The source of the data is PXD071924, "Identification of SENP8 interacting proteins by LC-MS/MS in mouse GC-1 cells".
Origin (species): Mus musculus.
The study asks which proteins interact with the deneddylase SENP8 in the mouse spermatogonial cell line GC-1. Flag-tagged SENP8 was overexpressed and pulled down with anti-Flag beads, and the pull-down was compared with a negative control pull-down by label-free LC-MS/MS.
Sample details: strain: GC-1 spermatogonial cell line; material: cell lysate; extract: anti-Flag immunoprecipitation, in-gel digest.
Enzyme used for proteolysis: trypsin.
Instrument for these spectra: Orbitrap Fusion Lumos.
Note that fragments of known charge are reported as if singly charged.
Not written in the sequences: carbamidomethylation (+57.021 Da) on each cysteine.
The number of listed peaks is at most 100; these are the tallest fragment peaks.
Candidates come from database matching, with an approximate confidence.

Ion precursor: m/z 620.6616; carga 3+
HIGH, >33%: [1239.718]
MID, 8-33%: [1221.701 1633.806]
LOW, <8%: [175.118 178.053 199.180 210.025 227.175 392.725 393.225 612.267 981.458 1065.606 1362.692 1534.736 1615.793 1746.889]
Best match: IIVGDATEKGEAQDASKK
Estimated confidence: 0.60
Other candidates: nothing close
Peak identities:
ion	m/z
y13	1362.692
y15	1534.736
y16	1633.806
y17	1746.889
b2	227.175
y16-H2O	1615.793
a2	199.180